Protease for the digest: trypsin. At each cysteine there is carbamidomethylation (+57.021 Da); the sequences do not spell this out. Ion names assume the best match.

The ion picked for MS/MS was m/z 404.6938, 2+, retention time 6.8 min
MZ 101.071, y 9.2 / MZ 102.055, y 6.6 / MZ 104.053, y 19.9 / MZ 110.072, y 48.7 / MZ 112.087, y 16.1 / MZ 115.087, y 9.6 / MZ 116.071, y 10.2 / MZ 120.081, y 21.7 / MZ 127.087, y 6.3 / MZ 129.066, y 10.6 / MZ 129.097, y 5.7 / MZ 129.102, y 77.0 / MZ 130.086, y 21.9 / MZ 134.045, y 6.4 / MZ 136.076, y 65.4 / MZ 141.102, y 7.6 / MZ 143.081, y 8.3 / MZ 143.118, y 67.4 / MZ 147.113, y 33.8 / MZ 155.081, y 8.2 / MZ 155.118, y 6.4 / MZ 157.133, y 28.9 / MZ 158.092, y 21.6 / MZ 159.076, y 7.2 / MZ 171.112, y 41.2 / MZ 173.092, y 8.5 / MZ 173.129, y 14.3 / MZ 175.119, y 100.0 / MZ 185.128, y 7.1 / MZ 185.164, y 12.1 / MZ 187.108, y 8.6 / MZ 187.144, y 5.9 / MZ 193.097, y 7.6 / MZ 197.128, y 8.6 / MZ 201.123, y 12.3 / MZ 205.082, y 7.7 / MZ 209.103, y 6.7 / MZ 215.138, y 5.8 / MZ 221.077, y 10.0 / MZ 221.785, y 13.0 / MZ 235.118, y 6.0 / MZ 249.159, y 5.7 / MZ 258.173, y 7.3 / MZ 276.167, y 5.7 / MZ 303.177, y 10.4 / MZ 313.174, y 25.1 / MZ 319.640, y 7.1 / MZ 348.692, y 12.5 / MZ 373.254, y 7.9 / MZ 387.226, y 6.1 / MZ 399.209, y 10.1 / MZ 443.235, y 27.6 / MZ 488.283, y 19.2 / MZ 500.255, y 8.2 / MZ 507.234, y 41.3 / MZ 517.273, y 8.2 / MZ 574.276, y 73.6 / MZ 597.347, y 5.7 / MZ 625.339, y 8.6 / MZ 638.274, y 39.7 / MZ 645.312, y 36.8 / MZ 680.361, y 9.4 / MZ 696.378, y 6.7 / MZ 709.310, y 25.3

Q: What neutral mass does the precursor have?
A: 807.373 Da, where the mass equals 2 times (m/z − 1.00728).

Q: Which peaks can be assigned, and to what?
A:
175.119 → y1
303.177 → y3
507.234 → y5
638.274 → y6
319.640 → y6^2+
709.310 → y7
171.112 → b2
158.092 → y1-NH3
443.235 → y5-CH4SO
574.276 → y6-CH4SO
645.312 → y7-CH4SO
143.118 → a2
104.053 → M immonium
112.087 → R-NH3 immonium

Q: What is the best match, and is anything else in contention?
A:
* VAMGM(ox)GAR: 98%

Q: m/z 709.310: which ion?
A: The ion observed at m/z 709.310 is y7. It represents the last 7 residues (AMGMGAR), charge 1+.

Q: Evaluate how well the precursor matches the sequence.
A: Theoretical m/z = 404.6938, thus error = -0.1 ppm.

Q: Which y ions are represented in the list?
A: y1, y3, y5, y6 and y7.